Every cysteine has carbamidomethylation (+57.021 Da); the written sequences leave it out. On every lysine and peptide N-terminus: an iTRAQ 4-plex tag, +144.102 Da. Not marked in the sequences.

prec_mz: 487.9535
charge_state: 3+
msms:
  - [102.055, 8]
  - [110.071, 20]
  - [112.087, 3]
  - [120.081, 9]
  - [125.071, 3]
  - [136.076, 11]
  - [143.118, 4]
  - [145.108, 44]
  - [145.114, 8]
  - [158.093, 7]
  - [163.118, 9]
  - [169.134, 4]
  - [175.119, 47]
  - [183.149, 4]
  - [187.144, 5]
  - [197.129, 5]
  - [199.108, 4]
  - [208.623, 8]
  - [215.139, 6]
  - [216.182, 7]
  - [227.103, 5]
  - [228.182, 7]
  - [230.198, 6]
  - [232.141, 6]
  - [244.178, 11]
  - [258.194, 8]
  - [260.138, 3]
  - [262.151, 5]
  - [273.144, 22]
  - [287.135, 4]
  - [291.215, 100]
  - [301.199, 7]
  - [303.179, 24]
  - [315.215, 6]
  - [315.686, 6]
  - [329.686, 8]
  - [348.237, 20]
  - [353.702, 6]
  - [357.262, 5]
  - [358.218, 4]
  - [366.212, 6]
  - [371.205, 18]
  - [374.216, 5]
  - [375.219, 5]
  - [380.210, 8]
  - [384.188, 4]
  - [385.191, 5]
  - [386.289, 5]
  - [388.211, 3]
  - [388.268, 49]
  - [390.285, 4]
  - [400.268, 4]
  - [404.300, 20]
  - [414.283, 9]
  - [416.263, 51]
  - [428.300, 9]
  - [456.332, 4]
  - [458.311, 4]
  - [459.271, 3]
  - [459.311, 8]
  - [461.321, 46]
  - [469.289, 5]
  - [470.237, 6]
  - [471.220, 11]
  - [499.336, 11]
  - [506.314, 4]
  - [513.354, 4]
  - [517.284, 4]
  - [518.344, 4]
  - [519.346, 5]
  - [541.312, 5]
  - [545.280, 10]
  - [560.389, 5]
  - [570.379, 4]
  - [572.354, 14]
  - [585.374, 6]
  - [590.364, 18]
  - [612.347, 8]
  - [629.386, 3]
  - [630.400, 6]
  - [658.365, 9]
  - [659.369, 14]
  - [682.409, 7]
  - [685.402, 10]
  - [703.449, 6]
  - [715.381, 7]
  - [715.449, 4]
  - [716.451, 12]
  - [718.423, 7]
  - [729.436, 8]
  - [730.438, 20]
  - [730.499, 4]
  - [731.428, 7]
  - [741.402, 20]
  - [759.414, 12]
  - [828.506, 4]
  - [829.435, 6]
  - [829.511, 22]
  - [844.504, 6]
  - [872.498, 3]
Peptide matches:
#1 RDELTLEGIK | almost certain, 99%
Modified residues: only the fixed ones
Chemical formula: C58[13C]6H112N16[15N]2O20
Calculated monoisotopic mass: 1460.8442 Da
Mass error: -3.8 ppm
Share of listed intensity explained: 37%
Cleavages seen: 8 of 9
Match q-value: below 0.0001
Order taken from the database: R1-D2
Peak identities: {"imm E": 102.055, "imm R-17": 112.087, "intact tag": 145.108, "b2^2+": 208.623, "b3^2+": 273.144, "y1": 291.215, "b4^2+": 329.686, "b5-18^2+": 371.205, "b5^2+": 380.210, "y2-18": 386.289, "y2": 404.300, "y3": 461.321, "a3": 517.284, "b3": 545.280, "y4-18": 572.354, "y4": 590.364, "b4": 658.365, "y5": 703.449, "precursor^2+": 731.428, "b5-18": 741.402, "b5": 759.414, "a6": 844.504, "b6": 872.498}

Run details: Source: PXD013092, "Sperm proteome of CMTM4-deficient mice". Biological source: Mus musculus. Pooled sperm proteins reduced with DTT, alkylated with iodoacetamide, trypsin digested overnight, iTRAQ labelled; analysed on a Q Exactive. Experimental condition: material: sperm; itraq mix: Cmtm4 knockout and wild type. Enzyme used for proteolysis: trypsin. Spectrometer: Q Exactive.